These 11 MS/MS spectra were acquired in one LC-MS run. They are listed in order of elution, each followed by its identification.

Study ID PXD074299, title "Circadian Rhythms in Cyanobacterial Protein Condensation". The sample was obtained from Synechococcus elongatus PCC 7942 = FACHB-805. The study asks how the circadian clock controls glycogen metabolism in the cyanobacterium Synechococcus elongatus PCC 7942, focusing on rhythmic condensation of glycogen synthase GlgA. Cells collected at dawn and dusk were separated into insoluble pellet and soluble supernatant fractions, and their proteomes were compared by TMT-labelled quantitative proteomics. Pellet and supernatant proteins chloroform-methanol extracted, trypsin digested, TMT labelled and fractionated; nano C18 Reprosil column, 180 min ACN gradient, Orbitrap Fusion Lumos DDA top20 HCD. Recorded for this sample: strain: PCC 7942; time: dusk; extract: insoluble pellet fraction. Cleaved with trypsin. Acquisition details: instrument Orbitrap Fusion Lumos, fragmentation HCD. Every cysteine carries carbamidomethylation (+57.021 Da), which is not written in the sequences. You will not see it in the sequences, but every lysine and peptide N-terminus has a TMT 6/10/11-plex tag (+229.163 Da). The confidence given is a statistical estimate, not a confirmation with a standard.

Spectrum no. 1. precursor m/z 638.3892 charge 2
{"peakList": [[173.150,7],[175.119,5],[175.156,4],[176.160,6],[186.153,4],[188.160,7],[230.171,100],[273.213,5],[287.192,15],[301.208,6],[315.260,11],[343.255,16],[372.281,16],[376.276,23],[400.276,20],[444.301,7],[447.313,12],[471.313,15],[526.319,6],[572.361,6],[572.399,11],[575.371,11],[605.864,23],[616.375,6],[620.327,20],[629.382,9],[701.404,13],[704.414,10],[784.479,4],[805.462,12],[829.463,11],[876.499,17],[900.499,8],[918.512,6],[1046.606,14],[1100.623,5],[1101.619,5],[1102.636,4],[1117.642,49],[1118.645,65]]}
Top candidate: GIATEQAK 99%
Peak annotations: cleaved tag = 230.171, y1 = 376.276, b2 = 400.276, y6 = 876.499, a2 = 372.281, b1 = 287.192, b3 = 471.313, b5 = 701.404, y2 = 447.313, y5 = 805.462, y3 = 575.371, b6 = 829.463, y4 = 704.414, parent-H2O++ = 629.382, b7 = 900.499, b4 = 572.361

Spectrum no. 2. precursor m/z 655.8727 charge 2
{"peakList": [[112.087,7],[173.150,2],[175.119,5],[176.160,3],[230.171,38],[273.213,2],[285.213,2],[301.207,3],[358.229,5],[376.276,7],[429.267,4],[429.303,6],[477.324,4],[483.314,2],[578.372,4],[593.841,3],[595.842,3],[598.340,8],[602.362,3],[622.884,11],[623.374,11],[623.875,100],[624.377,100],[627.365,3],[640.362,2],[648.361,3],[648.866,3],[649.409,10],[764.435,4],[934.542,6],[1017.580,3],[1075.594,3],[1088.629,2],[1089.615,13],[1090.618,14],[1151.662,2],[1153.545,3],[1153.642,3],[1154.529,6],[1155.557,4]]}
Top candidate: M[+15.9949]GIDATTK 90%
Peak annotations: parent-CH4SO++ isotope = 624.377, parent-CH4SO++ = 623.875, cleaved tag = 230.171, y4 = 649.409, b4-CH4SO = 598.340, y1 = 376.276, y7 = 934.542, y2 = 477.324, y5 = 764.435, y3 = 578.372, b3-CH4SO = 483.314

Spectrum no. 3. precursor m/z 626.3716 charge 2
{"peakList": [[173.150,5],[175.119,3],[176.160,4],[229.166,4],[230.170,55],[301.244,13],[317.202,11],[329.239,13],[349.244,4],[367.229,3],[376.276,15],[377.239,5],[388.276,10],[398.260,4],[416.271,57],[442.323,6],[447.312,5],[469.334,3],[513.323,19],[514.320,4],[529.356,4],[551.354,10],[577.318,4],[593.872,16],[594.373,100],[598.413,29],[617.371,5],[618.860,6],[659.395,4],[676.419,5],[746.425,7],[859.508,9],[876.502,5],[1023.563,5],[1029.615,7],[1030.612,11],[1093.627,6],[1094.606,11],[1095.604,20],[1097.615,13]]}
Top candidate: VLSM[+15.9949]EAK 90%
Peak annotations: parent-CH4SO++ = 594.373, cleaved tag = 230.170, y1 = 376.276, a1 = 301.244, b1 = 329.239, y6-CH4SO = 859.508, y5-CH4SO = 746.425, b2 = 442.323, y2 = 447.312, parent-H2O++ = 617.371, y4-CH4SO = 659.395, b3 = 529.356

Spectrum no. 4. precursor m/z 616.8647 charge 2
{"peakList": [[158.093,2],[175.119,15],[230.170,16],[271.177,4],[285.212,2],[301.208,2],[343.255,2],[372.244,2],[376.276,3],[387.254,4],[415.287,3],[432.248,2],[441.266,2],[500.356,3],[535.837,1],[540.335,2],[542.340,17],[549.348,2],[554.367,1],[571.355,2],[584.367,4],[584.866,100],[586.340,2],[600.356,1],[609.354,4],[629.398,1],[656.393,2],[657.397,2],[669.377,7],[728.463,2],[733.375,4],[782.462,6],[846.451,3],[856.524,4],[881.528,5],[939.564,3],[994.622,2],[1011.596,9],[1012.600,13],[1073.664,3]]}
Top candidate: M[+15.9949]QVEIVLR 99%
Peak annotations: parent-CH4SO++ = 584.866, cleaved tag = 230.170, y1 = 175.119, b4-CH4SO = 669.377, b5-CH4SO = 782.462, b6-CH4SO = 881.528, y7 = 856.524, b4 = 733.375, y2-NH3 = 271.177, y4 = 500.356, b7-CH4SO = 994.622, y6 = 728.463, b3-CH4SO = 540.335, b2-CH4SO = 441.266, y1-NH3 = 158.093, y5 = 629.398

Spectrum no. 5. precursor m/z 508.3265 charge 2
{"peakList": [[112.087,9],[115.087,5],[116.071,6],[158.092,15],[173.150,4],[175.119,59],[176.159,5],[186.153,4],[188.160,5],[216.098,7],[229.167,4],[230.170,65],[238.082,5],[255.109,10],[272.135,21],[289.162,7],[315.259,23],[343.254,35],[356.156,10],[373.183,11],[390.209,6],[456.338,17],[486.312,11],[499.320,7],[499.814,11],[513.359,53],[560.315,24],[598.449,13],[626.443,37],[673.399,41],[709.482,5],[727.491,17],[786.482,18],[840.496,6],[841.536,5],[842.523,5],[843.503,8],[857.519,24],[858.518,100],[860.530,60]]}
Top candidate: LLGITNR 99%
Peak annotations: cleaved tag = 230.170, y1 = 175.119, b3 = 513.359, y6 = 673.399, b4 = 626.443, b1 = 343.254, y5 = 560.315, a1 = 315.259, y2-NH3 = 272.135, b5 = 727.491, b2 = 456.338, y1-NH3 = 158.092, a4 = 598.449, y3-NH3 = 373.183, parent-NH3++ = 499.814, R-NH3 immonium = 112.087, parent-H2O++ = 499.320, y2 = 289.162, internal TN = 216.098, y3 = 390.209, b5-H2O = 709.482, b6 = 841.536

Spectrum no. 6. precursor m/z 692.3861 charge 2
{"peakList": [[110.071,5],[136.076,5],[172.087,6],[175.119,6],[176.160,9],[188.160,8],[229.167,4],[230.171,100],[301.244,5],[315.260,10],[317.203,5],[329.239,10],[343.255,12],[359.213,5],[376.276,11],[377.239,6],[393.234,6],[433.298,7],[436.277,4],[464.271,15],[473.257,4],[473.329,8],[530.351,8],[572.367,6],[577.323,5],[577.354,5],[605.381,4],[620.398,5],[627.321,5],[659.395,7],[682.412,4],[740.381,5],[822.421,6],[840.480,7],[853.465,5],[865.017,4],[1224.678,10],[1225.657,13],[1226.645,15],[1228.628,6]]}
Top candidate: FSWEATGK 90%
Peak annotations: cleaved tag = 230.171, b2 = 464.271, y1 = 376.276, y2 = 433.298, b1 = 377.239, a2 = 436.277, y4 = 605.381

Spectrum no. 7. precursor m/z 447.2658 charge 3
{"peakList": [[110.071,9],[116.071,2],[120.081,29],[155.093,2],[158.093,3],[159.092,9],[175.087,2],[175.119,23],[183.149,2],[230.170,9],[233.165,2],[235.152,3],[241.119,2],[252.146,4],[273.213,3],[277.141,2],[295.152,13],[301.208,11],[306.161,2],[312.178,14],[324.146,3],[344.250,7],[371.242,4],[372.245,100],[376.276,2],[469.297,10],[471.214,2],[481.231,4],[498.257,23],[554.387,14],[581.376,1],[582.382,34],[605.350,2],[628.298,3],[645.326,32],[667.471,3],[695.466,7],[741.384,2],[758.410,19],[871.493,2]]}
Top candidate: AAPILFWHR 99%
Peak annotations: b2 = 372.245, b4 = 582.382, y4 = 645.326, F immonium = 120.081, y3 = 498.257, y1 = 175.119, y5 = 758.410, y2 = 312.178, a4 = 554.387, y2-NH3 = 295.152, b1 = 301.208, b3 = 469.297, W immonium = 159.092, H immonium = 110.071, cleaved tag = 230.170, a2 = 344.250, b5 = 695.466, y3-NH3 = 481.231, internal WH = 324.146, y1-NH3 = 158.093, a5 = 667.471, a1 = 273.213, y4-NH3 = 628.298, y3-NH3++ = 241.119, internal FWH = 471.214, y6 = 871.493, y5-NH3 = 741.384

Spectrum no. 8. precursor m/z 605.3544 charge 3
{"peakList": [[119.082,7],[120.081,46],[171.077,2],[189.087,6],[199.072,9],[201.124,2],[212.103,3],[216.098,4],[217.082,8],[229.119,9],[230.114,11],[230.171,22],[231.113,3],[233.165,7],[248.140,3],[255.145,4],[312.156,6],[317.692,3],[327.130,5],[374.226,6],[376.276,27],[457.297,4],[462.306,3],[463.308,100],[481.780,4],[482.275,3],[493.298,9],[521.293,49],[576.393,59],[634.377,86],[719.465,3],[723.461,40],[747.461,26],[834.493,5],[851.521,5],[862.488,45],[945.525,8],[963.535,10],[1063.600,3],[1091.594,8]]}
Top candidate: GSFLLDTQFLSK 99%
Peak annotations: y2 = 463.308, b4 = 634.377, y3 = 576.393, b3 = 521.293, F immonium = 120.081, b6 = 862.488, y4 = 723.461, y1 = 376.276, b5 = 747.461, cleaved tag = 230.171, internal TQ = 230.114, b7 = 963.535, internal LD = 229.119, internal DT-H2O = 199.072, a3 = 493.298, internal DT = 217.082, b8 = 1091.594, b7-H2O = 945.525, internal DT-CO = 189.087, b2 = 374.226, y5-NH3 = 834.493, y5 = 851.521, internal TQ isotope = 231.113, a5 = 719.465, a8 = 1063.600, internal TQ-H2O = 212.103, internal LS = 201.124

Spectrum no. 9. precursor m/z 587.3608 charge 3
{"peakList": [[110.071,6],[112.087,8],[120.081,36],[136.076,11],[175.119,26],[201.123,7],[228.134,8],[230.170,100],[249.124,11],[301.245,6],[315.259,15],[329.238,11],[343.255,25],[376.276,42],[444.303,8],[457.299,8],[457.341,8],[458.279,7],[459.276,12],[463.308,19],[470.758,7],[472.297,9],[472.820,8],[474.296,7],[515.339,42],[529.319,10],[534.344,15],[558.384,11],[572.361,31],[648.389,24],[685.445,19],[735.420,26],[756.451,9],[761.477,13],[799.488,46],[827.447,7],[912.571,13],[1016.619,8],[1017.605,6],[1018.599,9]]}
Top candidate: QTLLNLLSNASK 99%
Peak annotations: cleaved tag = 230.170, b5 = 799.488, y1 = 376.276, b3 = 572.361, y5 = 735.420, y4 = 648.389, y2 = 463.308, b4 = 685.445, y3 = 534.344, b6 = 912.571, b2 = 459.276, y8-H2O++ = 529.319, y7-H2O++ = 472.297

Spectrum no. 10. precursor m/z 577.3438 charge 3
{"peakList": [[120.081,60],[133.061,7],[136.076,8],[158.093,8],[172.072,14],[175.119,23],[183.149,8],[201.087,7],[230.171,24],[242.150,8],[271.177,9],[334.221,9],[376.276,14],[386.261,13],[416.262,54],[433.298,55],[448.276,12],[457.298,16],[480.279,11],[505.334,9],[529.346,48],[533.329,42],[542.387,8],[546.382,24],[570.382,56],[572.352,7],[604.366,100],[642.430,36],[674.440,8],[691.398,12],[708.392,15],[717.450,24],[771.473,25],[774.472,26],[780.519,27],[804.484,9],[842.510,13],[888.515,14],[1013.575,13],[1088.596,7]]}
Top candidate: VGFAIGNAELIGALR 99%
Peak annotations: b4 = 604.366, F immonium = 120.081, y4 = 416.262, y5 = 529.346, b3 = 533.329, y6 = 642.430, b6 = 774.472, y7 = 771.473, cleaved tag = 230.171, b5 = 717.450, y1 = 175.119, b7 = 888.515, internal GN = 172.072, y8 = 842.510, y10 = 1013.575, b2 = 386.261, a3 = 505.334, y2-NH3 = 271.177, y1-NH3 = 158.093, internal AIG = 242.150, b9 = 1088.596, internal AE = 201.087
Likely also present: AVGLPLFEQIGK (3+, m/z 577.36): y1 = 376.276, y2 = 433.298, b3 = 457.298, y3 = 546.382, b4 = 570.382, y4 = 674.440, b6 = 780.519

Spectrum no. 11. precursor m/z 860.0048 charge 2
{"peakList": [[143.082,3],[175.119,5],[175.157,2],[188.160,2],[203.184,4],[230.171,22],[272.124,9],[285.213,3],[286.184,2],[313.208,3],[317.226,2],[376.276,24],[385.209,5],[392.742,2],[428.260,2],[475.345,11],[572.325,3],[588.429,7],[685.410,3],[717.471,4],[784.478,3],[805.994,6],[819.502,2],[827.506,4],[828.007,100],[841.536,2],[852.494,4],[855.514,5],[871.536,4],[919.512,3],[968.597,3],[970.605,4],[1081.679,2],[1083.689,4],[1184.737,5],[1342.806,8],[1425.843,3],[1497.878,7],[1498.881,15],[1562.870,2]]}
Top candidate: M[+15.9949]GTTLVAILLQGTR 90%
Peak annotations: parent-CH4SO++ = 828.007, cleaved tag = 230.171, y13 = 1342.806, b7-CH4SO = 855.514, y11 = 1184.737, y1 = 175.119, y8 = 871.536, y10 = 1083.689, y9 = 970.605, b8-CH4SO = 968.597, b12-H2O = 1425.843, b5-CH4SO = 685.410, b6-CH4SO = 784.478, b7 = 919.512, b4-CH4SO = 572.325, b9-CH4SO = 1081.679